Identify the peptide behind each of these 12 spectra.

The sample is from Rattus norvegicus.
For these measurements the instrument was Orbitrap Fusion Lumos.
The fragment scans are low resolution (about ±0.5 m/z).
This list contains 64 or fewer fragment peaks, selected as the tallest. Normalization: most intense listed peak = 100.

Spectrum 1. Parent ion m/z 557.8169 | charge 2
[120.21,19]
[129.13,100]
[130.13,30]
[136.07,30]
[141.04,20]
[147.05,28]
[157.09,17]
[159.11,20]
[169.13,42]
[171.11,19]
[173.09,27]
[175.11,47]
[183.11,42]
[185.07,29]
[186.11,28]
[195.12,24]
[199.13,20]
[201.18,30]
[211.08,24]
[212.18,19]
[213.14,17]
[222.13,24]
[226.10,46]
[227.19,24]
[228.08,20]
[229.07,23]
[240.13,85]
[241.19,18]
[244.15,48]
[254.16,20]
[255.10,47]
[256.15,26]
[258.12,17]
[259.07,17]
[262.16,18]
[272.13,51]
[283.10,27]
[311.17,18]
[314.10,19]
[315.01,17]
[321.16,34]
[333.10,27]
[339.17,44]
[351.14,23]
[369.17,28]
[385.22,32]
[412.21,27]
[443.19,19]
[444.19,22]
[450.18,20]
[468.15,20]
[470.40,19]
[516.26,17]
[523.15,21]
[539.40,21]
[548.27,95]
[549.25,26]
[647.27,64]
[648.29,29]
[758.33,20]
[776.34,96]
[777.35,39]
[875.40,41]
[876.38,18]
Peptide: (-17.03)-QKVEVYLPR (confidence 99%)
Elemental formula: C52H83N13O14
Bonds covered: 7 of 8
Protein match: Neuroserpin (Serpini1, Q9JLD2)
Organism: Rattus norvegicus
Stretches of unproven order: Q1-K2
Marked peaks:
136.07	Y immonium
157.09	y1-H2O
175.11	y1
222.13	b2-H2O
240.13	b2
254.16	y2-H2O
272.13	y2
311.17	a3
321.16	b3-H2O
339.17	b3
385.22	y3
450.18	b4-H2O
468.15	b4
548.27	y4
647.27	y5
648.29	y5 M+1
776.34	y6
777.35	y6 M+1
875.40	y7
876.38	y7 M+1

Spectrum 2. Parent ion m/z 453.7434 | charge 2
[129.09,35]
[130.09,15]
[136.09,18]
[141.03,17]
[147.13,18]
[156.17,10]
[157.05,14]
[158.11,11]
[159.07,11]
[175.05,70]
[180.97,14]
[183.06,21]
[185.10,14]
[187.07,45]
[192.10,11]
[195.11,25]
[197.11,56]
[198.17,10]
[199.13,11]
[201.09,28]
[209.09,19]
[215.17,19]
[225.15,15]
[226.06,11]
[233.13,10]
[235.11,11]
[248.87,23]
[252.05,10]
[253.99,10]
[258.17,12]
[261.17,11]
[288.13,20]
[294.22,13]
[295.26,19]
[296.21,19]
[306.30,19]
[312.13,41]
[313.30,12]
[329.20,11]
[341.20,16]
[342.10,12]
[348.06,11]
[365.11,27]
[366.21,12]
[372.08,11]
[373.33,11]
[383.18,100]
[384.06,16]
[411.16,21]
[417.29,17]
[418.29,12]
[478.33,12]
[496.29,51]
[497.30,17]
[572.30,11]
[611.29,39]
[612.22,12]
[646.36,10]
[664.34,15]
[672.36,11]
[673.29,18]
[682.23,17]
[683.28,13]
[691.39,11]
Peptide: (-18.01)-ELADIAHR (confidence 99%)
Elemental formula: C39H63N13O12
Bonds covered: 6 of 7
Protein match: Fructose-bisphosphate aldolase A (Aldoa, P05065)
Organism: Rattus norvegicus
Stretches of unproven order: E1-L2
Marked peaks:
157.05	y1-H2O
175.05	y1
197.11	a2
225.15	b2
296.21	b3
306.30	y5++
312.13	y2
383.18	y3
384.06	y3 M+1
411.16	b4
496.29	y4
497.30	y4 M+1
611.29	y5
612.22	y5 M+1
664.34	y6-H2O

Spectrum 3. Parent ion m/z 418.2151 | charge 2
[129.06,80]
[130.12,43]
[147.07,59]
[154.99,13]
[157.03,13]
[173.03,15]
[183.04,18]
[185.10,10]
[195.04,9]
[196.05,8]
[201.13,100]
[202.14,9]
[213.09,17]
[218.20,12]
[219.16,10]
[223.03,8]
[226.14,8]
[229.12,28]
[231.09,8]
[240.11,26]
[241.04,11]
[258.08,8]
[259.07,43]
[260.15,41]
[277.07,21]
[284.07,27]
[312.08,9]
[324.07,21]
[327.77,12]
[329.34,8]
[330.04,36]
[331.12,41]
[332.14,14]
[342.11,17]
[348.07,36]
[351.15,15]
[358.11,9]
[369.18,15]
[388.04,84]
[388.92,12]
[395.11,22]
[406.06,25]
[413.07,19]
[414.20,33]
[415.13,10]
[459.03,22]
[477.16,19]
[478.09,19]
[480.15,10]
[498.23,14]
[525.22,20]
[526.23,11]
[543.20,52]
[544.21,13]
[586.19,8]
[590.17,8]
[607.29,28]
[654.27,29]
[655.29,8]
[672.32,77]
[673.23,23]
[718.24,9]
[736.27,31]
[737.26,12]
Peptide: VEEM(+15.99)AIK (confidence 99%)
Elemental formula: C35H62N8O13S
Bonds covered: 5 of 6
Protein match: Neurofilament medium polypeptide (Nefm, P12839)
Organism: Rattus norvegicus
Stretches of unproven order: A5-I6
Marked peaks:
129.06	y1-H2O
147.07	y1
201.13	a2
229.12	b2
330.04	a3
331.12	y3
358.11	b3
590.17	y5-NH3
607.29	y5
736.27	y6
737.26	y6 M+1

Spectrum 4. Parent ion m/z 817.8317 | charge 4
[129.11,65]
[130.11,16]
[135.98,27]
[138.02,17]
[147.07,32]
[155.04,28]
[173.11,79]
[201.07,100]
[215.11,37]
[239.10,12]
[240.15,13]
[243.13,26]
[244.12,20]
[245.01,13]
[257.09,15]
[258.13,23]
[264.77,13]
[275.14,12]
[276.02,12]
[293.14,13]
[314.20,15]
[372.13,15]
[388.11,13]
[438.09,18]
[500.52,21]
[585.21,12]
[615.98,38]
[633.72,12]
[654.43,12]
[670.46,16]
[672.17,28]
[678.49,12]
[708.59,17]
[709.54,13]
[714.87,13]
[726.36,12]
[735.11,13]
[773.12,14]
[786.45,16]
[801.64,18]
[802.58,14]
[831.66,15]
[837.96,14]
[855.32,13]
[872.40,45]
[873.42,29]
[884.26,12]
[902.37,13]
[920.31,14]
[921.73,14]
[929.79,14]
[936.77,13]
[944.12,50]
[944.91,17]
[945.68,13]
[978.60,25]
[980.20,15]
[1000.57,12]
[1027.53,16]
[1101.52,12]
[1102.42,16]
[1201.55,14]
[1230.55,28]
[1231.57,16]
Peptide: AELEEM(+15.99)EETHPS(+79.97)DEEGEETKAESFYQK (confidence 90%); AELEEM(+15.99)EET(+79.97)HPSDEEGEETKAESFYQK (confidence 5%)
The site of the modification is ambiguous.
Elemental formula: C133H199N32O60PS
Bonds covered: 13 of 26
Protein match: Microtubule-associated protein 1A (Map1a, P34926)
Organism: Rattus norvegicus
Stretches of unproven order: A1-E2, E4-H10, P11-D13, E14-E17, A21-E22
Marked peaks under the best match:
129.11	y1-H2O
135.98	Y immonium
138.02	y2++
147.07	y1
173.11	a2
201.07	b2
257.09	y2-H2O
258.13	y2-NH3
275.14	y2
293.14	y4++
314.20	b3
438.09	y3
585.21	y4
615.98	y10++
672.17	y5
837.96	y14++
855.32	y7-NH3
872.40	y7
873.42	y7 M+1
978.60	y17-H3PO4++ or y16++
1000.57	y8
1027.53	y17++
1101.52	y9
1230.55	y10
1231.57	y10 M+1

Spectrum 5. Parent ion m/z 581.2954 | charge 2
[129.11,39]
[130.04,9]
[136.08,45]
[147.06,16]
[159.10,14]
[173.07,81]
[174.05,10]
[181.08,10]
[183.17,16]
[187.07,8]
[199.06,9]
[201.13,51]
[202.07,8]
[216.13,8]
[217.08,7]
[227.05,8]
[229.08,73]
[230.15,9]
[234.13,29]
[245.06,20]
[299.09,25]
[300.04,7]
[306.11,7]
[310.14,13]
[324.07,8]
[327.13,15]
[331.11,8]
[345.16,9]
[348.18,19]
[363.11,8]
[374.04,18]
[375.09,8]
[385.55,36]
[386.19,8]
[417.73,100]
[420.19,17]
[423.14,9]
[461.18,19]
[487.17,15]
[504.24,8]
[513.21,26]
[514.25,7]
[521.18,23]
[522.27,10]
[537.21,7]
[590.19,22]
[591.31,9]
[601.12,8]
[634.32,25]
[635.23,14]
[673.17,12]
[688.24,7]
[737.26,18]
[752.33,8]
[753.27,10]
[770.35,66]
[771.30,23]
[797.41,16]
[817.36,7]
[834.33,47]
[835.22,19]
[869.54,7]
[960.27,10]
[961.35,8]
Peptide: LDVPM(+15.99)ELNSK (confidence 99%)
Elemental formula: C49H84N12O18S
Bonds covered: 8 of 9
Protein match: Basal cell adhesion molecule (Bcam, Q9ESS6)
Organism: Rattus norvegicus
Stretches of unproven order: L1-D2
Marked peaks:
129.11	y1-H2O
147.06	y1
201.13	a2
216.13	y2-H2O
229.08	b2
234.13	y2
310.14	b3-H2O
331.11	y3-NH3
348.18	y3
417.73	y7++
461.18	y4
590.19	y5
591.31	y5 M+1
737.26	y6
817.36	y7-NH3
834.33	y7
835.22	y7 M+1

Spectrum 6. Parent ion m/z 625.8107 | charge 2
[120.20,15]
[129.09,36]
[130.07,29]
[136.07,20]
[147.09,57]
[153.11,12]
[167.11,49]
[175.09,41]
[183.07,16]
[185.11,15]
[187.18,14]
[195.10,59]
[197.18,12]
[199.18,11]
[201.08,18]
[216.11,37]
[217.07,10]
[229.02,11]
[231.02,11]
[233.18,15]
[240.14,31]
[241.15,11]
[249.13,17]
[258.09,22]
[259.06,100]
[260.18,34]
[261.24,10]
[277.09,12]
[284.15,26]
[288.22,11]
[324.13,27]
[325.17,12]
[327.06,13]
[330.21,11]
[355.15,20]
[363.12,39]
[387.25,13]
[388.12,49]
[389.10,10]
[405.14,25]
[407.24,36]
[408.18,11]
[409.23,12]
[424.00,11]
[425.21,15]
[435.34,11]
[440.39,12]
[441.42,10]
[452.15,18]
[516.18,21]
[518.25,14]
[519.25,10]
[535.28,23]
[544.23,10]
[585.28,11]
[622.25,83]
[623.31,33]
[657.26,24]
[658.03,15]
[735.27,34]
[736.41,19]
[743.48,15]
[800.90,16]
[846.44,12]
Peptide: (-17.03)-QM(+15.99)EQISQFLK (confidence 99%)
Elemental formula: C55H87N13O18S
Bonds covered: 8 of 9
Protein match: Transgelin-3 (Tagln3, P37805)
Organism: Rattus norvegicus
Stretches of unproven order: Q1-M2
Marked peaks:
120.20	F immonium
129.09	y1-H2O
147.09	y1
231.02	a2
259.06	b2
260.18	y2
388.12	b3
389.10	b3 M+1
407.24	y3
408.18	y3 M+1
516.18	b4
518.25	y4-NH3
535.28	y4
622.25	y5
623.31	y5 M+1
735.27	y6
736.41	y6 M+1
846.44	y7-NH3

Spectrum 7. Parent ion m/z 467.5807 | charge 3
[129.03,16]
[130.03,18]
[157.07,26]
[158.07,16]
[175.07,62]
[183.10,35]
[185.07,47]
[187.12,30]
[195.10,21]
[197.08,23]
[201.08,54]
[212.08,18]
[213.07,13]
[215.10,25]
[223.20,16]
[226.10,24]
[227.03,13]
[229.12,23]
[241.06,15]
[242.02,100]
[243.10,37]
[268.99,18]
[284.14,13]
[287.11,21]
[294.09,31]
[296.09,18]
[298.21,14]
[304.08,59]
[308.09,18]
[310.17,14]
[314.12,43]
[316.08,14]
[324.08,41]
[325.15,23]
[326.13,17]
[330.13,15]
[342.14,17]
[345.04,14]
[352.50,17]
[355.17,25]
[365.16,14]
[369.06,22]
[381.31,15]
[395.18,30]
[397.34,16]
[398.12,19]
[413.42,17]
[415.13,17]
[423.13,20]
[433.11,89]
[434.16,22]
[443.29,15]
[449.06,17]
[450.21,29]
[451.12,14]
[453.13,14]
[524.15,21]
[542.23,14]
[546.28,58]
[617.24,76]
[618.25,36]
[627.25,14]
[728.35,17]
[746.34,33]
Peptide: (+42.01)-ELKELALEEER (confidence 90%); ELK(+42.01)ELALEEER (confidence 5%)
The site of the modification is ambiguous.
Elemental formula: C60H101N15O23
Bonds covered: 5 of 10
Protein match: Beclin-1 (Becn1, Q91XJ1)
Organism: Rattus norvegicus
Stretches of unproven order: E1-E4, A6-E8
Marked peaks under the best match:
157.07	y1-H2O
175.07	y1
304.08	y2
395.18	b3-H2O
415.13	y3-H2O
433.11	y3
434.16	y3 M+1
542.23	b4
746.34	y6

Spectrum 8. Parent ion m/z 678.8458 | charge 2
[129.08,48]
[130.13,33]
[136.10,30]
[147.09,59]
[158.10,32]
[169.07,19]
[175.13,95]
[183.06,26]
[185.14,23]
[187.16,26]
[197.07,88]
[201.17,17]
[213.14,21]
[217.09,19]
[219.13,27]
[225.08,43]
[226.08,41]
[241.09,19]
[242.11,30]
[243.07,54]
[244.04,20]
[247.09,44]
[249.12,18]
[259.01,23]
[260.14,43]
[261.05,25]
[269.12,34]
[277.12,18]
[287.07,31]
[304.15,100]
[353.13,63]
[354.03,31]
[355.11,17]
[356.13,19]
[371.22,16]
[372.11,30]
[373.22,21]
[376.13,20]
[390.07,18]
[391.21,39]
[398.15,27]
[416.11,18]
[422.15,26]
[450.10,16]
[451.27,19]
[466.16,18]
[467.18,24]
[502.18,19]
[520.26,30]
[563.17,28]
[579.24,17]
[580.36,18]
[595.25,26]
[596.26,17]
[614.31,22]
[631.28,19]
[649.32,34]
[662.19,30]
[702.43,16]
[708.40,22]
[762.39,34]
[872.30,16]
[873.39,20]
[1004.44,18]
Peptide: (-17.03)-QIQNQLEEMLK (confidence 99%)
Elemental formula: C58H97N15O20S
Bonds covered: 9 of 10
Protein match: BAR/IMD domain-containing adapter protein 2 (Baiap2, Q6GMN2)
Organism: Rattus norvegicus
Stretches of unproven order: Q1-I2
Marked peaks:
129.08	y1-H2O
147.09	y1
197.07	a2
225.08	b2
242.11	y2-H2O
260.14	y2
353.13	b3
391.21	y3
450.10	b4-NH3
467.18	b4
520.26	y4
595.25	b5
631.28	y5-H2O
649.32	y5
708.40	b6
762.39	y6
873.39	y7-NH3
1004.44	y8

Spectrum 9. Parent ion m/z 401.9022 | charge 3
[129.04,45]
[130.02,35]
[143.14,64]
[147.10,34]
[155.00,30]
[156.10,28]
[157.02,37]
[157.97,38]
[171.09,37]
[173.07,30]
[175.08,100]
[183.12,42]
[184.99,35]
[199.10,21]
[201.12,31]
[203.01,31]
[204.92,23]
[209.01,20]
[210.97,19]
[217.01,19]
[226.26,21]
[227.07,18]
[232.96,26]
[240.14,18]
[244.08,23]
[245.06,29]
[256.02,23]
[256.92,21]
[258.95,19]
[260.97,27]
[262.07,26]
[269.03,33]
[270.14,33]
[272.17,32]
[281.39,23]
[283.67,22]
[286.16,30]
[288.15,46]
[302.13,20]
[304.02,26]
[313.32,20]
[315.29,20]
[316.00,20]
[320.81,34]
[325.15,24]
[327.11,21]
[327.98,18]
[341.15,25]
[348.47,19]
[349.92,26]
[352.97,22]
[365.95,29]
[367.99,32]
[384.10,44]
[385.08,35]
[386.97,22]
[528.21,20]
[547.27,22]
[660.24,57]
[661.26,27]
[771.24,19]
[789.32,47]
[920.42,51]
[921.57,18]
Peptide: IAVMELFRPK (confidence 90%)
Elemental formula: C56H94N14O13S
Bonds covered: 7 of 9
Stretches of unproven order: I1-A2, F7-R8
Marked peaks:
129.04	y1-H2O
147.10	y1
157.02	a2
184.99	b2
244.08	y2
256.02	a3
547.27	y4
660.24	y5
661.26	y5 M+1
789.32	y6
920.42	y7
921.57	y7 M+1

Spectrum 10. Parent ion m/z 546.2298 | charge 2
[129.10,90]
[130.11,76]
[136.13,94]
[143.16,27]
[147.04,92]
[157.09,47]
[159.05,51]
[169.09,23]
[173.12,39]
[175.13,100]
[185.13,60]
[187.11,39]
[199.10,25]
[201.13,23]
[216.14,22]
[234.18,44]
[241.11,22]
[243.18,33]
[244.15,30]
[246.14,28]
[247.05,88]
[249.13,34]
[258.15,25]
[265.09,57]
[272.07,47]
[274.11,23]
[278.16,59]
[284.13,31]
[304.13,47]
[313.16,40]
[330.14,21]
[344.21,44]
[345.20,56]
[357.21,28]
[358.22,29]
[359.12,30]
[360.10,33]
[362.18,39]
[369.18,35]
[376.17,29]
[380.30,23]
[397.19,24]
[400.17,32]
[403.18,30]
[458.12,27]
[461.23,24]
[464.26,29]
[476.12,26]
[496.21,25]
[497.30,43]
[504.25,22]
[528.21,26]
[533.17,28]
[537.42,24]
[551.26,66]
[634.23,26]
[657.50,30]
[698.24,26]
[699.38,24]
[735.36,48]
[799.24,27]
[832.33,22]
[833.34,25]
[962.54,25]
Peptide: EYTM(+15.99)SWMK (confidence 99%)
Elemental formula: C48H70N10O15S2
Bonds covered: 7 of 7
Protein match: NAD-dependent protein deacetylase sirtuin-2 (Sirt2, Q5RJQ4)
Organism: Rattus norvegicus
Stretches of unproven order: none
Marked peaks:
129.10	y1-H2O
136.13	Y immonium
147.04	y1
159.05	W immonium
265.09	a2
278.16	y2
376.17	b3-H2O
400.17	y6++
464.26	y3
533.17	y4-H2O
537.42	precursor-H2O++
551.26	y4
698.24	y5
799.24	y6
962.54	y7

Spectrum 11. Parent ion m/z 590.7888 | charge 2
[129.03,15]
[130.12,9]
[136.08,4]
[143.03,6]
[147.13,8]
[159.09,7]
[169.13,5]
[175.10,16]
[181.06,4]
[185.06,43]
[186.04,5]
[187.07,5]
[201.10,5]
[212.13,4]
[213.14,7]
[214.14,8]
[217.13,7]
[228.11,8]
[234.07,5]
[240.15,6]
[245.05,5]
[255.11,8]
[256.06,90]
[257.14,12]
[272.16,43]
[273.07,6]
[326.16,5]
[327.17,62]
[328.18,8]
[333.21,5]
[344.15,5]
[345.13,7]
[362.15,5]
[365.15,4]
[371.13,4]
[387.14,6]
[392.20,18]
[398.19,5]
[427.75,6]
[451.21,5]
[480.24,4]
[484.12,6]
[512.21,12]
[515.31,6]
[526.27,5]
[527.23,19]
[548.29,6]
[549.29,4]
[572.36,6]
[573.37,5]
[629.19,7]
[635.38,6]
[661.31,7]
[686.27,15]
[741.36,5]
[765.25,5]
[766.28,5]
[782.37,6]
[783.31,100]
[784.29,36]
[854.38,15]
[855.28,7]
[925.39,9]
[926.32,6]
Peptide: (+42.01)-AAAAAPGGGGGEPR (confidence 99%)
Elemental formula: C48H77N17O18
Bonds covered: 10 of 13
Protein match: Mitogen-activated protein kinase 3 (Mapk3, P21708)
Organism: Rattus norvegicus
Stretches of unproven order: A1-A2, G10-E12
Marked peaks:
175.10	y1
185.06	b2
228.11	a3
255.11	y2-NH3
256.06	b3
272.16	y2
327.17	b4
392.20	y9++
398.19	b5
515.31	y5
572.36	y6
629.19	y7
686.27	y8
765.25	y9-H2O
783.31	y9
784.29	y9 M+1
854.38	y10
855.28	y10 M+1
925.39	y11
926.32	y11 M+1

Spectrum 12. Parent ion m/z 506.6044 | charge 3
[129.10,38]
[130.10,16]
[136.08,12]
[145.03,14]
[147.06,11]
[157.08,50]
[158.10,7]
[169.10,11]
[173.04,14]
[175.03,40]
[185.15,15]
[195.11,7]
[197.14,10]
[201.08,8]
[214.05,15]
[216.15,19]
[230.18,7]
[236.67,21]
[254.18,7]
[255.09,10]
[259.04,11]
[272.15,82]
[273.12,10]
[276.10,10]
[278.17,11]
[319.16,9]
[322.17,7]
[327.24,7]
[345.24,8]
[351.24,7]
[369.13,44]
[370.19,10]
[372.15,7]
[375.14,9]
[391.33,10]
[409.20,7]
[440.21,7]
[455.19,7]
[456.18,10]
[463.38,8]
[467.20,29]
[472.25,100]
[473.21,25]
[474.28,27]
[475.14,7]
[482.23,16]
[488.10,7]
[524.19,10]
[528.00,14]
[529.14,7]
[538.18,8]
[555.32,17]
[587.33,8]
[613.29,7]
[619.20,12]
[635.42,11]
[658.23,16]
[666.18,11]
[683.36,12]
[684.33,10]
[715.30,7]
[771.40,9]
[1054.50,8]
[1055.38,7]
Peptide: ALSKEELQM(+15.99)PVTR (confidence 99%)
Elemental formula: C64H112N18O22S
Bonds covered: 9 of 12
Protein match: Katanin p60 ATPase-containing subunit A-like 1 (Katnal1, Q5XIK7)
Organism: Rattus norvegicus
Stretches of unproven order: A1-L2, K4-E6
Marked peaks:
157.08	a2 or y1-H2O
175.03	y1
185.15	b2
236.67	y4++
254.18	b3-H2O
259.04	y2-NH3
272.15	b3
276.10	y2
375.14	y3
455.19	y4-NH3
472.25	y4
473.21	y4 M+1
524.19	b9++
619.20	y5
658.23	b6
771.40	b7